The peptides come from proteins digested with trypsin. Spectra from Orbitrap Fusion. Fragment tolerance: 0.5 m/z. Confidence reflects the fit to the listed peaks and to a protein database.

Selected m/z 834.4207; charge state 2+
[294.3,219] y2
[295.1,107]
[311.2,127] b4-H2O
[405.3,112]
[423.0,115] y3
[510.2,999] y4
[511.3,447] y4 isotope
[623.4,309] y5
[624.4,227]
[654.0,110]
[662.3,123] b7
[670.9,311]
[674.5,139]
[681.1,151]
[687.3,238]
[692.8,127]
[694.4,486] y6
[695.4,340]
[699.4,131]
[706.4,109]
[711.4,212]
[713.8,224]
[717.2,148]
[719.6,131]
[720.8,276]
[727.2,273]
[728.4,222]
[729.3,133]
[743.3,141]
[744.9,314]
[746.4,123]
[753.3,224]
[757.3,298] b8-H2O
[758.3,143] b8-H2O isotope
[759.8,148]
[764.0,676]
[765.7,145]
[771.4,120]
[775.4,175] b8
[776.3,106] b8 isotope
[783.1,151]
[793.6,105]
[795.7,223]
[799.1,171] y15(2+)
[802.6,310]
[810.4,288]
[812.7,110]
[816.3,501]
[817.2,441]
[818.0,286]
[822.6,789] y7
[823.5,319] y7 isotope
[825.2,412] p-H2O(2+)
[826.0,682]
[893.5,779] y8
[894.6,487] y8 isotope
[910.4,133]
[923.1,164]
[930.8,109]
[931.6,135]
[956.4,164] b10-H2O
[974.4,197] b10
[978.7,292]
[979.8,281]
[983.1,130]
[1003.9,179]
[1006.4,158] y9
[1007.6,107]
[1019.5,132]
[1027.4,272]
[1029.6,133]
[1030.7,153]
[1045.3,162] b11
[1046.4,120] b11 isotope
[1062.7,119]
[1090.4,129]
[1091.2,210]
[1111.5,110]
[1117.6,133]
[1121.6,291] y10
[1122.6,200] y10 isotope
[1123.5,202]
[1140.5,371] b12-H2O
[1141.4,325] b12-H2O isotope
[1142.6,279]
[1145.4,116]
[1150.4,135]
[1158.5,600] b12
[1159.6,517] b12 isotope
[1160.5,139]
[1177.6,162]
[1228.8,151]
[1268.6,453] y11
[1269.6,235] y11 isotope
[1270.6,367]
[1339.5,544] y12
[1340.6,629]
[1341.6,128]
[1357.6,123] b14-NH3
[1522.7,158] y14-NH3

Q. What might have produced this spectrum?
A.
#1 AGTVAM[Oxidation]DLAQAISEFK (confidence 99%)

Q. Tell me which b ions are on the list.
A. b7, b8, b10, b11 and b12.

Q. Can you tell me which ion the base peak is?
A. m/z 510.2 represents y4, namely the last 4 residues (SEFK), charge 1+.

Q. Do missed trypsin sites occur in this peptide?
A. Zero missed sites.